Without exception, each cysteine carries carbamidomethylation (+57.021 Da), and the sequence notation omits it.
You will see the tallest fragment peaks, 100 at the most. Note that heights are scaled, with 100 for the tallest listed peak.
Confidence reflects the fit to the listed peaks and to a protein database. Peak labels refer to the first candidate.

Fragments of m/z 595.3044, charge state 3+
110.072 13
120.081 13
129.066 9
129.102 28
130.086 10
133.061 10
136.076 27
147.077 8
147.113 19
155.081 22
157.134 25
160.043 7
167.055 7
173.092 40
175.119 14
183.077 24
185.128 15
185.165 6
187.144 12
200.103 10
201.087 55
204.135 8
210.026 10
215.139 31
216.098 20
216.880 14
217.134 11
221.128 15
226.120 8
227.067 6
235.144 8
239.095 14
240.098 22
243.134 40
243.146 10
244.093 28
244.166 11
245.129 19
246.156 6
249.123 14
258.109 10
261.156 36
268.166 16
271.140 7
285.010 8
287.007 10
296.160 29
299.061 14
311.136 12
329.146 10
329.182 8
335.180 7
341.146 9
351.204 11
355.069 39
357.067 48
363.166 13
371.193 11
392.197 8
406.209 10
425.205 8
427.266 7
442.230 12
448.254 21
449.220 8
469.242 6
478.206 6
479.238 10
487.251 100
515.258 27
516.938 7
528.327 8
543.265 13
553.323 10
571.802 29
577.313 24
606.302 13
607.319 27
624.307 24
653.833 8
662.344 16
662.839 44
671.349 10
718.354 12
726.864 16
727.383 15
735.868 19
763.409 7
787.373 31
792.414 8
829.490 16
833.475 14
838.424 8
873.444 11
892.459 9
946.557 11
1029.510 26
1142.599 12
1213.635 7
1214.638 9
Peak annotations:
y1	147.113
y2	261.156
y4	487.251
y5	624.307
y6	787.373
y7	1029.510
y7^2	515.258
y8	1142.599
y8^2	571.802
y9	1213.635
y9^2	607.319
y10^2	671.349
y11^2	735.868
y12^2	792.414
b2	201.087
y1-H2O	129.102
y1-NH3	130.086
y2-H2O	243.146
y4-H2O	469.242
y5-H2O	606.302
y10-H2O^2	662.344
y10-NH3^2	662.839
y11-H2O^2	726.864
b2-H2O	183.077
b3-H2O	296.160
b4-H2O	425.205
a2	173.092
int. AL-CO	157.134
int. AL	185.128
int. QA	200.103
int. LE-CO	215.139
int. EN-CO	216.098
int. EQ-H2O	240.098
int. LE	243.134
int. EN	244.093
int. EQ	258.109
int. EQA-H2O	311.136
int. EQA	329.146
int. PEN	341.146
int. LEQ	371.193
int. K[GG]Y	406.209
int. AIK[GG]	427.266
int. ALEQ	442.230
int. HPEN	478.206
int. K[GG]YH	543.265
H immonium	110.072
Y immonium	136.076
y9 M+1	1214.638
Shortlist: {"EALEQAIK[GG]YHPENK": "firm, 99%"}
Modified residues: a diglycine remnant of ubiquitin on K8; Formula: C78H122N22O26; Theoretical neutral mass: 1782.8901 Da; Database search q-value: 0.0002; From protein: 3-dehydrosphinganine reductase (A0A0F7SNX3); Residues the ladder does not order: E1-A2, P11-E12

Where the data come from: Organism: Phaffia rhodozyma. Sample conditions: strain: CBS 6938; genotype: wild type; material: cells; time: 12 h culture; extract: K-ε-GG ubiquitin remnant peptide enrichment. The sample was digested using trypsin. The instrument was Q Exactive HF-X, and the fragmentation method was HCD.